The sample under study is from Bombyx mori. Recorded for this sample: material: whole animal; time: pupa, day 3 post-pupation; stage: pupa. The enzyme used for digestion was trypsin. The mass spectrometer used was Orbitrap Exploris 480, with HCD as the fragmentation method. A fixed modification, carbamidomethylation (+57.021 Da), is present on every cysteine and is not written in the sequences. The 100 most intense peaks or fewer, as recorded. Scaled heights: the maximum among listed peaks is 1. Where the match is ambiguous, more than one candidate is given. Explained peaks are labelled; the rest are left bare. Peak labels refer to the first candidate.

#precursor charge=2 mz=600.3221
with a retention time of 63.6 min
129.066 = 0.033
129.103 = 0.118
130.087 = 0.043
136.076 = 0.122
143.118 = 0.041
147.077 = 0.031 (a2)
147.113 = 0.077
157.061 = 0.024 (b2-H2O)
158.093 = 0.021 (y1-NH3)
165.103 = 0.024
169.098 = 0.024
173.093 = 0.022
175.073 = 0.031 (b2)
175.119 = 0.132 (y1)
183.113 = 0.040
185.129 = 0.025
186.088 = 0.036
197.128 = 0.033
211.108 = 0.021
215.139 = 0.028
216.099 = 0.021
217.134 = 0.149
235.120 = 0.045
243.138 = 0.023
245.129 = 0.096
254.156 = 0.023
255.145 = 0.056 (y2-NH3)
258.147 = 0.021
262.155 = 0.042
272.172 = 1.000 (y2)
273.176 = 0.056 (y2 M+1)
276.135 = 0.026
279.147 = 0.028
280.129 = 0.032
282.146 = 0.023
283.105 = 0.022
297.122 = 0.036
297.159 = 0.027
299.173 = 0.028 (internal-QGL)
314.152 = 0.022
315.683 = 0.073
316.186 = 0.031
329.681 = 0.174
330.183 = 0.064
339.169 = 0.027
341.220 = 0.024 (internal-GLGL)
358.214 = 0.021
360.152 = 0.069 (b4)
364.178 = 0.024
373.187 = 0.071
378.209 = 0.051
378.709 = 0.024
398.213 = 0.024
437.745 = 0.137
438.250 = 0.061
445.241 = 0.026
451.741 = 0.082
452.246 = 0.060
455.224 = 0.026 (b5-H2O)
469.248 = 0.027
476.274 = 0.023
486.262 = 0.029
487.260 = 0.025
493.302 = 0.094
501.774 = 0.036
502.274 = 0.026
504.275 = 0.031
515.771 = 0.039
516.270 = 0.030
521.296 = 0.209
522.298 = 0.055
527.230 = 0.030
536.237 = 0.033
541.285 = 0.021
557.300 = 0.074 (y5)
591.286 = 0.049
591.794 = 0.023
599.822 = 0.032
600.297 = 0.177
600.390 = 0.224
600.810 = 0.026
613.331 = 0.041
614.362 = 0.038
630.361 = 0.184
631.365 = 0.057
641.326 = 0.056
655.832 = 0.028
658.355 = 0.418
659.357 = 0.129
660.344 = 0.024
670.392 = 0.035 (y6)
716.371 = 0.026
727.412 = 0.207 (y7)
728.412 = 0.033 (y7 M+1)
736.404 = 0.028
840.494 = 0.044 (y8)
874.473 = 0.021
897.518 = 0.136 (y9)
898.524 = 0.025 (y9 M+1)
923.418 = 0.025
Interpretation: SSQGLGLAVDPR
Certainty: firm
Mods: none | Mass error: -0.8 ppm | Neutral mass: 1198.630 Da